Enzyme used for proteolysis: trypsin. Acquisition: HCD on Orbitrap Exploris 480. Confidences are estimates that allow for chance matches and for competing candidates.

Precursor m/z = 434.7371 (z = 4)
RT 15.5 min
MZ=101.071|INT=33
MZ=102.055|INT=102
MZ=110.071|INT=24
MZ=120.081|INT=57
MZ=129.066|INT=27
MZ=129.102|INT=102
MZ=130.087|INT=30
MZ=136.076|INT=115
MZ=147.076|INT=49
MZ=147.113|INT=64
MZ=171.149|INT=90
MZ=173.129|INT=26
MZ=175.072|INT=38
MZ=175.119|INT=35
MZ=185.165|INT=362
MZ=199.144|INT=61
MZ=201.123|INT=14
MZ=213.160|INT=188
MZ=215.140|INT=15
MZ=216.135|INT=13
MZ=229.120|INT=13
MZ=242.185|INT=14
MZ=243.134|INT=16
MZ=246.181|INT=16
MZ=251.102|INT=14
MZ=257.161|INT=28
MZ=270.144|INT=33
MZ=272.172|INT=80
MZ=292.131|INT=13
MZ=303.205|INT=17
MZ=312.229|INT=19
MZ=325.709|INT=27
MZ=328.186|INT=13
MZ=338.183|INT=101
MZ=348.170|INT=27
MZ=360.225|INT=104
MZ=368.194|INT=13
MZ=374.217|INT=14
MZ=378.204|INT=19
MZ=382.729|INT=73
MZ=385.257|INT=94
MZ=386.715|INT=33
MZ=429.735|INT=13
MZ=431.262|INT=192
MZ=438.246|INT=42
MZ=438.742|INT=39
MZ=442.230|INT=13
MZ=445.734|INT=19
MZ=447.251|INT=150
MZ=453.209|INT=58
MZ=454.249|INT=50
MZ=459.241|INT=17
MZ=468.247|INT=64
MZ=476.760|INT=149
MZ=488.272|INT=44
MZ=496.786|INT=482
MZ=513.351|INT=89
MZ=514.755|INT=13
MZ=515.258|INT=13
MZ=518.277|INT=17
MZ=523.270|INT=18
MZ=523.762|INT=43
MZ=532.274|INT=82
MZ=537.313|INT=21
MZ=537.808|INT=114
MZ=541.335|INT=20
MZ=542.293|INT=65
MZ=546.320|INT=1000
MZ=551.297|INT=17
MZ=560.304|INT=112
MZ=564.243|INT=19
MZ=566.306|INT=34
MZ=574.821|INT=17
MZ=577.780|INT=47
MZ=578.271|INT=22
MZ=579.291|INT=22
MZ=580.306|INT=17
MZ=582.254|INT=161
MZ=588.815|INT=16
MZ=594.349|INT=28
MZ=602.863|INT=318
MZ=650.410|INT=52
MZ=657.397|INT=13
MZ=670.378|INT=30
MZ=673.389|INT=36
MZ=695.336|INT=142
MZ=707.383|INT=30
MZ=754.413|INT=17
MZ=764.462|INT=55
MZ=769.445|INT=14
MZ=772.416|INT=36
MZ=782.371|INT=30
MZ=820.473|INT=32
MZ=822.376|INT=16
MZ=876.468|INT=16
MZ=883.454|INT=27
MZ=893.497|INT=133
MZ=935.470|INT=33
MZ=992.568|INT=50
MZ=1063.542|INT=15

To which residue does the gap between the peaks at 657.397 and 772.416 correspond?
A residue mass of 115.027, that of aspartate (D), matches the observed gap of 115.019.

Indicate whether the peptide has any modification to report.
No, none.

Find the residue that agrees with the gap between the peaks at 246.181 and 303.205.
A gap of 57.024 fits glycine (G), residue mass 57.021.

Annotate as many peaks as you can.
Imm-Q (101.071), Imm-E (102.055), y1-H2O+ (129.102), y1-NH3+ (130.087), Imm-Y (136.076), y1+ (147.113), y5++ (216.135), b2+ (242.185), y2+ (246.181), y3+ (303.205), y4+ (360.225), b7-NH3++ (378.204), b7++ (386.715), y5+ (431.262), b8-H2O++ (459.241), b8++ (468.247), b9-H2O++ (523.270), b9-NH3++ (523.762), b9++ (532.274), y6-H2O+ (542.293), y6+ (560.304), b10-NH3++ (580.306), b10++ (588.815), b6+ (657.397), y7+ (673.389), b7-H2O+ (754.413), b7+ (772.416), b9+ (1063.542)

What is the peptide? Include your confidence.
KLKEGTDYQLEAGGVK - 0.99
Probable co-eluting peptide: VLVVENHKLPR [z=3] - y1+ (175.119), b2+ (213.160), y2+ (272.172), b3+ (312.229), y3+ (385.257), y4+ (513.351), y5+ (650.410), y7+ (893.497), y8+ (992.568)